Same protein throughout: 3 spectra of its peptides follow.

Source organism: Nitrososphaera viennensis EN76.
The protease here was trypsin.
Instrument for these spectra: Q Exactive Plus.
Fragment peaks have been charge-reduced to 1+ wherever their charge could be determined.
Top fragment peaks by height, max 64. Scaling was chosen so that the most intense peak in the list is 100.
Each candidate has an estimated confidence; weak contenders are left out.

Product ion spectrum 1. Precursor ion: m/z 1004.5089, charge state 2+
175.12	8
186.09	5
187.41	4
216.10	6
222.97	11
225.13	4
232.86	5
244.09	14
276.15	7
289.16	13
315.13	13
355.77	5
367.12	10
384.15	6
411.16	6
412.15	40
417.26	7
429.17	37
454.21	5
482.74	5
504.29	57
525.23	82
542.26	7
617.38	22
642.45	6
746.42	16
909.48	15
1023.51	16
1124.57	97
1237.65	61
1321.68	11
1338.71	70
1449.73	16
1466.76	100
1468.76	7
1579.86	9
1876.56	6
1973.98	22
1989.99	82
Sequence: QDANLQTLTNYEISKNR
Reliability: near certain
Peaks accounted for:
175.12	8	y1
186.09	5	int. AN
187.41	4	none
216.10	6	a2
222.97	11	none
225.13	4	none
232.86	5	none
244.09	14	b2
276.15	7	none
289.16	13	y2
315.13	13	b3
355.77	5	none
367.12	10	none
384.15	6	none
411.16	6	b4-H2O
412.15	40	b4-NH3
417.26	7	y3
429.17	37	b4
454.21	5	none
482.74	5	none
504.29	57	y4
525.23	82	b5-NH3
542.26	7	b5
617.38	22	y5
642.45	6	none
746.42	16	y6
909.48	15	y7
1023.51	16	y8
1124.57	97	y9
1237.65	61	y10
1321.68	11	y11-NH3
1338.71	70	y11
1449.73	16	y12-NH3
1466.76	100	y12
1468.76	7	none
1579.86	9	y13
1876.56	6	none
1973.98	22	none
1989.99	82	none

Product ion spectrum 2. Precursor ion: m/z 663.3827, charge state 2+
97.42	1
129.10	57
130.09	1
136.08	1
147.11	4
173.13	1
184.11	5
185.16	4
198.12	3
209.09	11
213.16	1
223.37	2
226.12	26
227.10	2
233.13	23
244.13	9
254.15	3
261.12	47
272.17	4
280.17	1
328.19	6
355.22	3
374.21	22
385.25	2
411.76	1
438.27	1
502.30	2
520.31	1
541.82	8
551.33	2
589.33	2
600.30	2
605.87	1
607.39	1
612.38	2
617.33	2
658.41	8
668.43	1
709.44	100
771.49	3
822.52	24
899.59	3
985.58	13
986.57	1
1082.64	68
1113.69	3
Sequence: DKPYLPLNLPR
Reliability: near certain
Peaks accounted for:
97.42	1	none
129.10	57	none
130.09	1	none
136.08	1	imm. Y
147.11	4	none
173.13	1	none
184.11	5	none
185.16	4	none
198.12	3	none
209.09	11	none
213.16	1	none
223.37	2	none
226.12	26	b2-H2O
227.10	2	b2-NH3
233.13	23	int. PY-CO
244.13	9	b2
254.15	3	none
261.12	47	int. PY
272.17	4	y2
280.17	1	none
328.19	6	none
355.22	3	y6²⁺
374.21	22	int. PYL
385.25	2	y3
411.76	1	y7²⁺
438.27	1	int. LPLN
502.30	2	int. KPYL
520.31	1	none
541.82	8	y9²⁺
551.33	2	none
589.33	2	a5
600.30	2	b5-NH3
605.87	1	y10²⁺
607.39	1	none
612.38	2	y5
617.33	2	b5
658.41	8	none
668.43	1	none
709.44	100	y6
771.49	3	none
822.52	24	y7
899.59	3	none
985.58	13	y8
986.57	1	none
1082.64	68	y9
1113.69	3	none

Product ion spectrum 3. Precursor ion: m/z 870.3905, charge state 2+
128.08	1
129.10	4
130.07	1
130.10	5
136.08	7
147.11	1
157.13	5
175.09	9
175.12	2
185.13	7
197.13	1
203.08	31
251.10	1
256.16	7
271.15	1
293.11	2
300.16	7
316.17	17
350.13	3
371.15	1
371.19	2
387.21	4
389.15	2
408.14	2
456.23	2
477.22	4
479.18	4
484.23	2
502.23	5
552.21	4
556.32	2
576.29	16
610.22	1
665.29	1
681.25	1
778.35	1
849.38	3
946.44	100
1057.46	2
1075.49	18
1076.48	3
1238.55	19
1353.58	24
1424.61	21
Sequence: MAIADYEPASDVGNMR
Reliability: near certain
Peaks accounted for:
128.08	1	none
129.10	4	none
130.07	1	none
130.10	5	none
136.08	7	imm. Y
147.11	1	none
157.13	5	int. AI-CO
175.09	9	a2
175.12	2	y1
185.13	7	int. AI
197.13	1	none
203.08	31	b2
251.10	1	none
256.16	7	int. AIA
271.15	1	none
293.11	2	int. YE
300.16	7	int. IAD
316.17	17	b3
350.13	3	int. ADY
371.15	1	none
371.19	2	int. AIAD
387.21	4	b4
389.15	2	none
408.14	2	int. DYE
456.23	2	none
477.22	4	y4
479.18	4	int. ADYE
484.23	2	b5-H2O
502.23	5	b5
552.21	4	none
556.32	2	none
576.29	16	y5
610.22	1	none
665.29	1	b6
681.25	1	none
778.35	1	y7
849.38	3	y8
946.44	100	y9
1057.46	2	y10-H2O
1075.49	18	y10
1076.48	3	none
1238.55	19	y11
1353.58	24	y12
1424.61	21	y13

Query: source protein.
Threonine--tRNA ligase (thrS, A0A060HL75).

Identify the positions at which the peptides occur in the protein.
QDANLQTLTNYEISKNR (191-207), MAIADYEPASDVGNMR (222-237), DKPYLPLNLPR (613-623).

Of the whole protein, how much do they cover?
Sequence coverage is 7% (44 of 633 residues).